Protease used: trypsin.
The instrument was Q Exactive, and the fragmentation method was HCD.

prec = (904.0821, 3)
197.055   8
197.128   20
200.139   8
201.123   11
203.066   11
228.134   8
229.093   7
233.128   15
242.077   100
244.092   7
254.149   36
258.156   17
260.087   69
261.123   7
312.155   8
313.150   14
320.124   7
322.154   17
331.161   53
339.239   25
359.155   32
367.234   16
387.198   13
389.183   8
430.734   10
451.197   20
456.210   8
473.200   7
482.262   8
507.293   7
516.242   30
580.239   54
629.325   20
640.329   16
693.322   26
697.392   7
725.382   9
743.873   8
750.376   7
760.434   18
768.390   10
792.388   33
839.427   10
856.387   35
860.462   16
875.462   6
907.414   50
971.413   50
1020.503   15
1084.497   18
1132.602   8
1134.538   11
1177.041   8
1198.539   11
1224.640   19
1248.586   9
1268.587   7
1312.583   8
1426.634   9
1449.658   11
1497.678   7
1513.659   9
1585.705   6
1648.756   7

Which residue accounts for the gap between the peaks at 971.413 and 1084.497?
Subtraction gives 113.084, which matches the residue mass of leucine or isoleucine (L/I) (113.084).

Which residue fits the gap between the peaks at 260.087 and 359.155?
The spacing comes out at 99.068. That corresponds to valine (V), residue mass 99.068.

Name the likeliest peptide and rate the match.
DSGVPVGIGTDGAASNNNLDYIEEM(ox)R (prob. 0.99)

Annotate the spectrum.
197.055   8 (?)
197.128   20 (int. VP)
200.139   8 (int. NL-CO)
201.123   11 (?)
203.066   11 (b_2+)
228.134   8 (int. NL)
229.093   7 (int. NN)
233.128   15 (?)
242.077   100 (b_3-H2O+)
244.092   7 (int. DGA)
254.149   36 (int. GVP)
258.156   17 (y_2-CH4SO+)
260.087   69 (b_3+)
261.123   7 (?)
312.155   8 (?)
313.150   14 (?)
320.124   7 (?)
322.154   17 (y_2+)
331.161   53 (a_4+)
339.239   25 (?)
359.155   32 (b_4+)
367.234   16 (int. PVGI)
387.198   13 (y_3-CH4SO+)
389.183   8 (?)
430.734   10 (?)
451.197   20 (y_3+)
456.210   8 (b_5+)
473.200   7 (?)
482.262   8 (?)
507.293   7 (?)
516.242   30 (y_4-CH4SO+)
580.239   54 (y_4+)
629.325   20 (y_5-CH4SO+)
640.329   16 (?)
693.322   26 (y_5+)
697.392   7 (a_8+)
725.382   9 (b_8+)
743.873   8 (?)
750.376   7 (?)
760.434   18 (?)
768.390   10 (?)
792.388   33 (y_6-CH4SO+)
839.427   10 (?)
856.387   35 (y_6+)
860.462   16 (?)
875.462   6 (?)
907.414   50 (y_7-CH4SO+)
971.413   50 (y_7+)
1020.503   15 (y_8-CH4SO+)
1084.497   18 (y_8+)
1132.602   8 (?)
1134.538   11 (y_9-CH4SO+)
1177.041   8 (?)
1198.539   11 (y_9+)
1224.640   19 (?)
1248.586   9 (y_10-CH4SO+)
1268.587   7 (?)
1312.583   8 (y_10+)
1426.634   9 (y_11+)
1449.658   11 (y_12-CH4SO+)
1497.678   7 (?)
1513.659   9 (y_12+)
1585.705   6 (?)
1648.756   7 (y_15-CH4SO+)

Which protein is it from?
Amidohydrolase family, putative (COPRO5265_0712, B5Y8G3, Coprothermobacter proteolyticus), residues 271 to 296.

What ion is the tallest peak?
m/z 242.077 is b_3-H2O+: the first 3 residues (DSG), charge 1+ after loss of water.

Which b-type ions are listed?
b2, b3, b4, b5 and b8.